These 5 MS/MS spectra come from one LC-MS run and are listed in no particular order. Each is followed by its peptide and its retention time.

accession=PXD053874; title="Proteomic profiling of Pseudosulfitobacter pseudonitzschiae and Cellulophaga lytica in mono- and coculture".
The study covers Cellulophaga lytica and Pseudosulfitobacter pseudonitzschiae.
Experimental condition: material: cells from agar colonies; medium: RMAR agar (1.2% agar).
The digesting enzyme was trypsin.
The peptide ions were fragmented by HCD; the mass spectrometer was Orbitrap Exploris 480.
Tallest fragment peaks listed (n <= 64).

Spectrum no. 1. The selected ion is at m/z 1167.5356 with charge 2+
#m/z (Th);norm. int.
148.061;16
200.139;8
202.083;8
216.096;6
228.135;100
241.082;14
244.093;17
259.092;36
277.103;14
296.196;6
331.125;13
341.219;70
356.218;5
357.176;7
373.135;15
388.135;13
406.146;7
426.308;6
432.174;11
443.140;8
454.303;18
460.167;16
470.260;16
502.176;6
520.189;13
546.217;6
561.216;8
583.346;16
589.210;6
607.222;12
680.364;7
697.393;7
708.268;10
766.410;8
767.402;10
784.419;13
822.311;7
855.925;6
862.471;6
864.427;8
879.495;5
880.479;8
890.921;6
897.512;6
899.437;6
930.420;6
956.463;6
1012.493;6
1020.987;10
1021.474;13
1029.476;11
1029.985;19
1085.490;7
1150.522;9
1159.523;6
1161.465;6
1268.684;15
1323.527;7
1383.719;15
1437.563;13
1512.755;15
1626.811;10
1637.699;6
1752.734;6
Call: LNILENSINKEDENTSNEEE, 0.99
Annotated peaks:
148.061  y1
200.139  a2
202.083  internal-NS
216.096  internal-NT
228.135  b2
244.093  internal-EN
259.092  y2-H2O
277.103  y2
331.125  internal-ENS
341.219  b3
356.218  internal-ILE
357.176  internal-LEN
373.135  internal-NEE
388.135  y3-H2O
406.146  y3
426.308  a4
432.174  internal-ENTS
454.303  b4
460.167  internal-DENT
470.260  internal-NILE
502.176  y4-H2O
520.189  y4
583.346  b5
589.210  y5-H2O
607.222  y5
680.364  b6-NH3
697.393  b6
708.268  y6
766.410  b7-H2O
767.402  b7-NH3
784.419  b7
822.311  y7
864.427  b15++
879.495  b8-H2O
880.479  b8-NH3
897.512  b8
899.437  b16-NH3++
1085.490  b19-NH3++
1268.684  b11
1323.527  y11
1383.719  b12
1437.563  y12
1512.755  b13
1626.811  b14
RT (min): 28.5

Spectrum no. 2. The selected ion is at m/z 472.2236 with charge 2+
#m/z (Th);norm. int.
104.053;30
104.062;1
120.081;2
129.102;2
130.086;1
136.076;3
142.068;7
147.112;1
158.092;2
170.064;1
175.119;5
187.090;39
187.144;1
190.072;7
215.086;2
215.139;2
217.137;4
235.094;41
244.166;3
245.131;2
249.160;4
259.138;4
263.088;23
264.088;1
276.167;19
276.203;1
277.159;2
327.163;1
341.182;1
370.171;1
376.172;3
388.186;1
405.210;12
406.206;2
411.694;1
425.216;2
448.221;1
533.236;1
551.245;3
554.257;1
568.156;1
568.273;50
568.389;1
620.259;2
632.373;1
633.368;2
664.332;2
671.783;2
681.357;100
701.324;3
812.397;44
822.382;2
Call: MMLYETR, 0.99
Annotated peaks:
104.053  imm. M
136.076  imm. Y
158.092  y1-NH3
175.119  y1
217.137  internal-ML-CO
235.094  a2
245.131  internal-ML
259.138  y2-NH3
263.088  b2
276.167  y2
341.182  y5++
376.172  b3
388.186  y3-NH3
405.210  y3
551.245  y4-NH3
568.273  y4
664.332  y5-NH3
681.357  y5
812.397  y6
RT (min): 23.2

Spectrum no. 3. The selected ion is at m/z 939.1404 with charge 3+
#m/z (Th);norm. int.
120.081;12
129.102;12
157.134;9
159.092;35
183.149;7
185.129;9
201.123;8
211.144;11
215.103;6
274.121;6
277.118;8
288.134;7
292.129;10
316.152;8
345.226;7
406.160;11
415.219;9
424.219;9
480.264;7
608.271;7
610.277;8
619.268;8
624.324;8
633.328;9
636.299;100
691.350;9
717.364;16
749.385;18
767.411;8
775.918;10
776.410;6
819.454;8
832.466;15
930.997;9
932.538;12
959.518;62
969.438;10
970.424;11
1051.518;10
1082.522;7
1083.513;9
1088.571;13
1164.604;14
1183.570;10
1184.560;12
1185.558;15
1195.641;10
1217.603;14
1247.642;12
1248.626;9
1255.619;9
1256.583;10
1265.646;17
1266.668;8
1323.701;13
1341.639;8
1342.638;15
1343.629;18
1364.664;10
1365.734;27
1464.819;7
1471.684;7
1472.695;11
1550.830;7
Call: AIEGFKQYNITWFEEPIIPDNYK, 0.99
Annotated peaks:
120.081  imm. F
129.102  y1-H2O
157.134  a2
159.092  imm. W
183.149  internal-PI-CO
185.129  b2
211.144  internal-PI
277.118  internal-FE
288.134  internal-TW
292.129  internal-QY
406.160  internal-FEE
424.219  y3
480.264  y8++
619.268  y5-NH3
624.324  b11-H2O++
633.328  b11++
636.299  y5
717.364  b12-H2O++
749.385  y6
959.518  y8
1051.518  b9
1088.571  y9
1164.604  b10
1217.603  y10
1247.642  b11-H2O
1248.626  b11-NH3
1265.646  b11
1364.664  y11
RT (min): 43.9

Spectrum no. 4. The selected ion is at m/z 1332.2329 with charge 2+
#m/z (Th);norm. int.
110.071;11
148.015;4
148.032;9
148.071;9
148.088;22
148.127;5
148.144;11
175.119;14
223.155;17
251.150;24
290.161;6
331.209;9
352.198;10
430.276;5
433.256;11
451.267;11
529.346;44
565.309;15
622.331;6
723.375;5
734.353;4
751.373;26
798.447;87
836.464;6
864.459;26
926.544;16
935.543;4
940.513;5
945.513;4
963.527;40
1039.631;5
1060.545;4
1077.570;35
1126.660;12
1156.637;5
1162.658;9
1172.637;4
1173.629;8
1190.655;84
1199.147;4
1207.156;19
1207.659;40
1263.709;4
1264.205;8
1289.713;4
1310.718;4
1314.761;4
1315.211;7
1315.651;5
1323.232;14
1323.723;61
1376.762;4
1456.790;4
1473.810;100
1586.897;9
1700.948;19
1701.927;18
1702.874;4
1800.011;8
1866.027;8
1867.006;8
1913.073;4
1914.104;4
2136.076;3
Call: HITVNGELVNIPSYSLKPGDVVGVR, 0.99
Annotated peaks:
110.071  imm. H
175.119  y1
223.155  a2
251.150  b2
331.209  y3
352.198  b3
430.276  y4
433.256  b4-H2O
451.267  b4
529.346  y5
565.309  b5
622.331  b6
723.375  a7
734.353  b7-NH3
751.373  b7
798.447  y8
836.464  a8
864.459  b8
926.544  y9
945.513  b9-H2O
963.527  b9
1039.631  y10
1060.545  b10-NH3
1077.570  b10
1126.660  y11
1156.637  y22++
1162.658  a11
1172.637  b11-H2O
1173.629  b11-NH3
1190.655  b11
1207.156  y23++
1207.659  y23++ isotope
1263.709  y24++
1264.205  y24++ isotope
1289.713  y12
1323.232  p-H2O++
1323.723  p-NH3++
1376.762  y13
1456.790  y14-NH3
1473.810  y14
1586.897  y15
1700.948  y16
1800.011  y17
1866.027  b17
1913.073  y18
RT (min): 32.8

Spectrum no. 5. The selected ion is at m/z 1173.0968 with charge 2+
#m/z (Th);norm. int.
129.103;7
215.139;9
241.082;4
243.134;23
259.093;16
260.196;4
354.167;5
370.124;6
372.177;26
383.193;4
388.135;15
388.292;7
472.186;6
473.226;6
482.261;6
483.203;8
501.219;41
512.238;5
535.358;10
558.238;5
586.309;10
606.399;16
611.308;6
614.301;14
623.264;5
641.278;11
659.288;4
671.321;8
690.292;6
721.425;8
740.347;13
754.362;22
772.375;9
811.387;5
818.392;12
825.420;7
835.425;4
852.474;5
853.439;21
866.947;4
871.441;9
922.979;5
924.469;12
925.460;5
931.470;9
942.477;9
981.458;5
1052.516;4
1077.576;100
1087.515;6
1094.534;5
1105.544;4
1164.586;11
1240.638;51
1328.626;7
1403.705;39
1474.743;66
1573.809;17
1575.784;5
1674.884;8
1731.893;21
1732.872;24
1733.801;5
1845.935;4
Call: IEEELGTVAYYPQMDAFKIK, 0.99
Annotated peaks:
129.103  y1-H2O
215.139  a2
241.082  internal-EE-H2O
243.134  b2
259.093  internal-EE
260.196  y2
354.167  b3-H2O
370.124  internal-EEE-H2O
372.177  b3
388.135  internal-EEE
388.292  y3
472.186  internal-PQMD
473.226  a4
483.203  b4-H2O
501.219  b4
535.358  y4
586.309  a5
606.399  y5
614.301  b5
671.321  b6
690.292  internal-PQMDAF
721.425  y6
754.362  b7-H2O
772.375  b7
852.474  y7
853.439  b8-H2O
871.441  b8
922.979  y16++
924.469  b9-H2O
942.477  b9
1077.576  y9
1105.544  b10
1164.586  p-NH3++
1240.638  y10
1403.705  y11
1474.743  y12
1573.809  y13
1731.893  y15
RT (min): 36.8